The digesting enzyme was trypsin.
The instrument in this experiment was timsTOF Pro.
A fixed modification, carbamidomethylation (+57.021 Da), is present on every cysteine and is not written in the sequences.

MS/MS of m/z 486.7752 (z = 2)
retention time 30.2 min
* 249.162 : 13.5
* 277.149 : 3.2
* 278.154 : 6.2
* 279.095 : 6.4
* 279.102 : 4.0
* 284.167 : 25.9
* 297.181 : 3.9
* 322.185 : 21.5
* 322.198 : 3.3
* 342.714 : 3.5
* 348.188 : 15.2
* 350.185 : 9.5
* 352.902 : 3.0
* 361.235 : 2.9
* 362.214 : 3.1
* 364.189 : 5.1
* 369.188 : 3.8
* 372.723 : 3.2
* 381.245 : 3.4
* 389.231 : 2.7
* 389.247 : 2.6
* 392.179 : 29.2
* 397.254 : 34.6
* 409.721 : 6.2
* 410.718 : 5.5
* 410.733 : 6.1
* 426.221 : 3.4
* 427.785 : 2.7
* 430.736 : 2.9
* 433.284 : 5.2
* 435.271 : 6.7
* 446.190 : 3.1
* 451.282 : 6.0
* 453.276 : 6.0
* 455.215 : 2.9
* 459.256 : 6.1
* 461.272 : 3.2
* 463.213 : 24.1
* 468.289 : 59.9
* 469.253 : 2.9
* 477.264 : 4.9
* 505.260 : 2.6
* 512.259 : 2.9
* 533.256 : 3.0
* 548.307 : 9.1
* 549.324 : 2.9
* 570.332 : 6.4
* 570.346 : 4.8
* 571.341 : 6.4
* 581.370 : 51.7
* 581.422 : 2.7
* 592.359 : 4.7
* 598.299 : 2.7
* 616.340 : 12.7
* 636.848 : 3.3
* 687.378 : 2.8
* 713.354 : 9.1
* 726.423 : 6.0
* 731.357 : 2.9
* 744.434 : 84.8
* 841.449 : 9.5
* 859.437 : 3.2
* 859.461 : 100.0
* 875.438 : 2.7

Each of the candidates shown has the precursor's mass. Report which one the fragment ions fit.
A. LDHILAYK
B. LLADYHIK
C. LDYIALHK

Best fit: C

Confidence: 99%
Interpreted peaks: int(DY) 279.095 | y2 284.167 | int(ALH) 322.185 | int(YIA) 348.188 | a3 364.189 | y6^2 372.723 | b3 392.179 | y3 397.254 | int(IALH) 435.271 | int(YIAL) 461.272 | int(DYIA) 463.213 | y4 468.289 | a4 477.264 | b4 505.260 | y5 581.370 | y6 744.434 | y7-18 841.449 | y7 859.461